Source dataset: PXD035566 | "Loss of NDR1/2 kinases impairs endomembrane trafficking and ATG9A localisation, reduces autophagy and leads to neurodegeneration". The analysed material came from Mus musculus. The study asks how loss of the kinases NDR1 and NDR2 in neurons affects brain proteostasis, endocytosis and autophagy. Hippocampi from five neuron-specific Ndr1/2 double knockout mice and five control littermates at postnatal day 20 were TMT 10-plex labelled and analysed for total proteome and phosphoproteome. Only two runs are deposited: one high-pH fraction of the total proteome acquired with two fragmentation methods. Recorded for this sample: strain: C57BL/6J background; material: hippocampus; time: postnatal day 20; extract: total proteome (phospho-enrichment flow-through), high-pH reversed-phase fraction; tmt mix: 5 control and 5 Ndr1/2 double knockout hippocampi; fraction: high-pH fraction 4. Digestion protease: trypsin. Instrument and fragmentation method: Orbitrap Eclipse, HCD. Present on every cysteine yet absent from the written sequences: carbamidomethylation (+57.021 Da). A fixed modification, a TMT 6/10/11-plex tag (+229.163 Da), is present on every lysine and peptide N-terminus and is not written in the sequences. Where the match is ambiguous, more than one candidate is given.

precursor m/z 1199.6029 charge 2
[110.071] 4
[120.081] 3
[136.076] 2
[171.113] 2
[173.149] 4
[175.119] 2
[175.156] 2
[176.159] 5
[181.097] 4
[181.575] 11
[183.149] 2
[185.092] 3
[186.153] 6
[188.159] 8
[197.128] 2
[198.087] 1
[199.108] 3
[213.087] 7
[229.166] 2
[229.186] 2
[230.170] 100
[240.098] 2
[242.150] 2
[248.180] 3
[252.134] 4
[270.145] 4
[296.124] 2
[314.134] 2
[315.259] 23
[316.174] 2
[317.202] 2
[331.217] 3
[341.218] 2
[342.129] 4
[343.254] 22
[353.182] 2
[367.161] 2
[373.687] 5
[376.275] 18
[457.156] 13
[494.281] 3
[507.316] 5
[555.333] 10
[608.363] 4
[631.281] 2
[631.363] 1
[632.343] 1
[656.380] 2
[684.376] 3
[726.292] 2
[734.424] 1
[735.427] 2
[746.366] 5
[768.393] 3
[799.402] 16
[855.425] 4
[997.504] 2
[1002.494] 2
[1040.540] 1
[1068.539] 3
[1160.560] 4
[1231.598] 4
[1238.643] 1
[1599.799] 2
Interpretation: LPDEDPTAVAGTFSCTMK (confidence 99%)
Explained intensity: 71%
Backbone bonds with an ion: 14 of 17
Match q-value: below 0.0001
Taxon: Mus musculus
Fragment matches: 376.275 y1+, 507.316 y2+, 608.363 y3+, 768.393 y4+, 855.425 y5+, 1002.494 y6+, 1160.560 y8+, 1231.598 y9+, 1599.799 y13+, 343.254 b1+, 555.333 b3+, 684.376 b4+, 799.402 b5+, 997.504 b7+, 1068.539 b8+, 1238.643 b10+, 315.259 a1+, 656.380 a4+, 1040.540 a8+, 242.150 internal AVA, 252.134 internal PTA-H2O, 270.145 internal PTA, 296.124 internal DPT-H2O, 314.134 internal DPT, 342.129 internal PDE, 457.156 internal PDED, 120.081 immonium F, 230.170 intact tag